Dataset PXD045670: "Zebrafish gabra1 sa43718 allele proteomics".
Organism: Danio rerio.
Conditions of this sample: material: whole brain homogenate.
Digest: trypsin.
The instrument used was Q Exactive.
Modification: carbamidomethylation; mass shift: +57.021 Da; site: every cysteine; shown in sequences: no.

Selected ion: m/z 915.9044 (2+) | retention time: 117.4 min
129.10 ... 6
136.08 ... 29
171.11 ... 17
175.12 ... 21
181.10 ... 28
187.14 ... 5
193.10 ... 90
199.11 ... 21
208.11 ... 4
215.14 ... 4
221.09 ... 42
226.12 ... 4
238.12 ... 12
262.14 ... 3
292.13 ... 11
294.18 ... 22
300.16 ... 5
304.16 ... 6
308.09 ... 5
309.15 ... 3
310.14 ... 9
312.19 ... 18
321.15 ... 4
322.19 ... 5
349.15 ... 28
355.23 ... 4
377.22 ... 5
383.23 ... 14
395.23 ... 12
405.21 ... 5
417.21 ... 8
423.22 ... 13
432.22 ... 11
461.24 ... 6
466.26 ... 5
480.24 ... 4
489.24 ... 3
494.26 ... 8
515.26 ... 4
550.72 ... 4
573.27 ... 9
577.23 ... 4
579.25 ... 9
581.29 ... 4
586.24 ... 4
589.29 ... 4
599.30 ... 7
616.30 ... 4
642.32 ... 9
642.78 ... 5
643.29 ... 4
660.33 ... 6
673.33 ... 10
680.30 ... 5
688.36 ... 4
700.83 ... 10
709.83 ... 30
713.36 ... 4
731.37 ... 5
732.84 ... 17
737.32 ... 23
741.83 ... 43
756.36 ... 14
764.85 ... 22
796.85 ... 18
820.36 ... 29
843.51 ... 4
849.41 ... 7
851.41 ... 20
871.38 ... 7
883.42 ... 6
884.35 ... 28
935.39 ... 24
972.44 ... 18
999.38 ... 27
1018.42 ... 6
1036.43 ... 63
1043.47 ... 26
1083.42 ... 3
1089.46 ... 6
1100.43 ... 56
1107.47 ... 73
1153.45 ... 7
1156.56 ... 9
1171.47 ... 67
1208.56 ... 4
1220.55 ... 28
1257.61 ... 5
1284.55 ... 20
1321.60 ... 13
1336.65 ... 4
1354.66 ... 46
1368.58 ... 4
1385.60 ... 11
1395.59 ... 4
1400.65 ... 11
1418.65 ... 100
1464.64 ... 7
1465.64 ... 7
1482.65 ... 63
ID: VAEYCENNYVQAQDK
P(correct): 90%
Modified residues: only the fixed ones
Calculated monoisotopic mass: 1829.7890 Da
Error: +2.8 ppm
Backbone bonds with an ion: 8 of 14
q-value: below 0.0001
Protein: Abl interactor 1b isoform X1 (abi1b, A0A286YAJ7)
Residues: 42-56
Order taken from the database: V1-A2, E6-Y9, A12-Q13, D14-K15
Matched peaks: 136.08: imm. Y, 171.11: b2, 417.21: y7-H2O^2, 461.24: y4, 129.10: y1-H2O, 300.16: b3, 589.29: y5, 1368.58: y11, 688.36: y6, 1208.56: y10, 262.14: y2